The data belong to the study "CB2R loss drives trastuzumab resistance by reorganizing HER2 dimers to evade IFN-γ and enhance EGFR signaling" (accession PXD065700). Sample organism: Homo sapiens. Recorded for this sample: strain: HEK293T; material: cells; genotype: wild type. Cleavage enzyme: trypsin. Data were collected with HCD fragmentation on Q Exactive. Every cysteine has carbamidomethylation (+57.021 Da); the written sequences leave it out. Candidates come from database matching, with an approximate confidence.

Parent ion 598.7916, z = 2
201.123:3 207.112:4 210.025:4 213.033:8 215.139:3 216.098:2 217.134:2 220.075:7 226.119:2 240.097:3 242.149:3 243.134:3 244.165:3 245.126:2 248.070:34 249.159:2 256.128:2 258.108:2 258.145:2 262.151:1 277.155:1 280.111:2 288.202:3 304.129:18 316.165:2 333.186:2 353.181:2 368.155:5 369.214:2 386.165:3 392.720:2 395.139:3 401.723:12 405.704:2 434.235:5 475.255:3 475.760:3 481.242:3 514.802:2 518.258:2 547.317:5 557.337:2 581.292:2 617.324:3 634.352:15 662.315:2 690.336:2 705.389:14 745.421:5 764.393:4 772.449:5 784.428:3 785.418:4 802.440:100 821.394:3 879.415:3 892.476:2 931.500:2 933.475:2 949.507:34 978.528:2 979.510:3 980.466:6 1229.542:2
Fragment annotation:
| m/z | ion |
|---|---|
| 201.12 | int SL |
| 215.14 | int LT |
| 220.08 | a2 |
| 245.13 | y2-NH3 |
| 248.07 | b2 |
| 256.13 | int PAS |
| 262.15 | y2 |
| 316.17 | y3-NH3 |
| 333.19 | y3 |
| 369.21 | int PASL |
| 392.72 | y8-H2O++ |
| 395.14 | b3 |
| 401.72 | y8++ |
| 434.24 | y4 |
| 475.26 | y9++ |
| 475.76 | y9++ iso1 |
| 547.32 | y5 |
| 617.32 | y6-NH3 |
| 634.35 | y6 |
| 705.39 | y7 |
| 784.43 | y8-H2O |
| 785.42 | y8-NH3 |
| 802.44 | y8 |
| 931.50 | y9-H2O |
| 949.51 | y9 |
Rank 1: SCFPASLTASR [confident, 99%]
Elemental formula: C50H81N15O17S; Theoretical neutral mass: 1195.5656 Da; Bond coverage: 8 of 10; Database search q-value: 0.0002; Protein match: 7SK snRNA methylphosphate capping enzyme (MEPCE, Q7L2J0); Protein positions: 521-531; Taxon: Homo sapiens; Neutral mass: 1195.569 Da; Residues whose order the peaks leave open: S1-C2, S10-R11